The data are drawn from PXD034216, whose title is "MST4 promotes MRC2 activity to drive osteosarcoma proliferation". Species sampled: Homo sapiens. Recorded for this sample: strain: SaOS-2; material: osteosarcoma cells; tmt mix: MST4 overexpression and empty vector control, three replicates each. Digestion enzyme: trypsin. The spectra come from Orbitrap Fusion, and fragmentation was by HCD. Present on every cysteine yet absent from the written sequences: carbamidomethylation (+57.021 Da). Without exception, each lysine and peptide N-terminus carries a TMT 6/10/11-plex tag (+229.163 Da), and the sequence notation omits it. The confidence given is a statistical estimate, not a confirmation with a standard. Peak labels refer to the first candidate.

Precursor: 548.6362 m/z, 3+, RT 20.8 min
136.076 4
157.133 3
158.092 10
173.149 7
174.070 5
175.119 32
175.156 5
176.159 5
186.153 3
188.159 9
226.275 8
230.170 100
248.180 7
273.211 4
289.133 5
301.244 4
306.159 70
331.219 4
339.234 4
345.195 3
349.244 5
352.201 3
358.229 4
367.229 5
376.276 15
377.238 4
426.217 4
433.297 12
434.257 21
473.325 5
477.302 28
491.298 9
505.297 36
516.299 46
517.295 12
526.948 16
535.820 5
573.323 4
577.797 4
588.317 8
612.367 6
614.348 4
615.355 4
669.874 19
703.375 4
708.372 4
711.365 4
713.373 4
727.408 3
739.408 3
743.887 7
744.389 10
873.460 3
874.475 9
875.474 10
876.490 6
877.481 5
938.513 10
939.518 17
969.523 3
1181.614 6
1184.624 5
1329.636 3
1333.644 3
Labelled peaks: 158.09 = y(1)-NH3; 175.12 = y(1); 230.17 = intact tag; 289.13 = y(2)-NH3; 306.16 = y(2); 339.23 = a(1); 367.23 = b(1); 491.30 = b(4)++; 612.37 = b(6)++; 669.87 = b(7)++
Assignment: HKQELEDMR
How sure: 99%
Other candidates: none found
Order not shown by the fragments: K2-E4, L5-E6